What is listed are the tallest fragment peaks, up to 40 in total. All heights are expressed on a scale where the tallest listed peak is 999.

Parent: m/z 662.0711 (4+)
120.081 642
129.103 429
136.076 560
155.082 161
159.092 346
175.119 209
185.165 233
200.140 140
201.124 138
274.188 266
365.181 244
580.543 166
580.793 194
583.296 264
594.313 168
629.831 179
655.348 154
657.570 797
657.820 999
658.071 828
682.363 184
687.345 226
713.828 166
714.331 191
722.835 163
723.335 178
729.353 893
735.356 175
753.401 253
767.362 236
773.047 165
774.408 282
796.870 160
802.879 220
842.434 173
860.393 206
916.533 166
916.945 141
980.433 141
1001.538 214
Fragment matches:
159.092: Imm-W
175.119: y1+
594.313: y9++
629.831: y10++
657.570: p-H2O++++
657.820: p-NH3++++
658.071: p-NH3++++ iso1
687.345: y11++
735.356: y18+++
767.362: y12++
773.047: y19+++
774.408: y6+
802.879: y13++
860.393: y14++
1001.538: y8+
Best candidate: QAELQDKLDAC(cam)DAWNIDNKLER (99%)
Modifications: carbamidomethylation on C11
Chemical formula: C111H177N33O40S
Precursor error: +0.1 ppm
Matched intensity: 45%
Measured neutral mass: 2644.255 Da
Residues the ladder does not order: Q1-E3, Q5-L8, N15-I16, D17-E21

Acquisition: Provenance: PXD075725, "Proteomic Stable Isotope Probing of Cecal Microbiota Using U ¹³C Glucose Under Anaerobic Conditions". Recorded for this sample: organism: mouse cecal microbiota; treatment: 100% U-13C glucose labelling; medium: deoxygenated M9 medium with 0.3 g/L sodium thioglycolate; setting: anaerobic incubation. Digestion: trypsin. Spectra from Orbitrap Fusion Lumos, fragmentation method HCD.